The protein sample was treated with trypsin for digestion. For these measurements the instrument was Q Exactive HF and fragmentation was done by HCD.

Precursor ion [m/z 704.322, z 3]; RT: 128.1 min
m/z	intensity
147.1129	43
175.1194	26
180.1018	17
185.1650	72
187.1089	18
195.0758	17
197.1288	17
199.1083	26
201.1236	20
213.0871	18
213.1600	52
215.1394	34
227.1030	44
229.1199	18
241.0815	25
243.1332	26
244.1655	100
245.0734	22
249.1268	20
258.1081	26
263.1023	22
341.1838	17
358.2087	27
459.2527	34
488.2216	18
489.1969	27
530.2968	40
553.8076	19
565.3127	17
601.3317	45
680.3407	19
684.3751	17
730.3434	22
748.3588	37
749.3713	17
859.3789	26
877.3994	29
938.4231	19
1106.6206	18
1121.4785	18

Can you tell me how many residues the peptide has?
Residue count: 18.

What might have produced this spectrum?
  QETFLEEIDEEM[Oxidation]AATNPK | 0.99

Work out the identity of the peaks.
147.1129 y1+, 201.1236 ID-CO internal, 215.1394 LE-CO internal, 229.1199 ID internal, 241.0815 b2-NH3+, 243.1332 LE internal, 244.1655 y2+, 258.1081 b2+, 341.1838 y3-NH3+, 358.2087 y3+, 459.2527 y4+, 489.1969 b4-NH3+, 530.2968 y5+, 601.3317 y6+, 730.3434 b6-H2O+, 748.3588 b6+, 859.3789 b7-H2O+, 877.3994 b7+, 1121.4785 y10+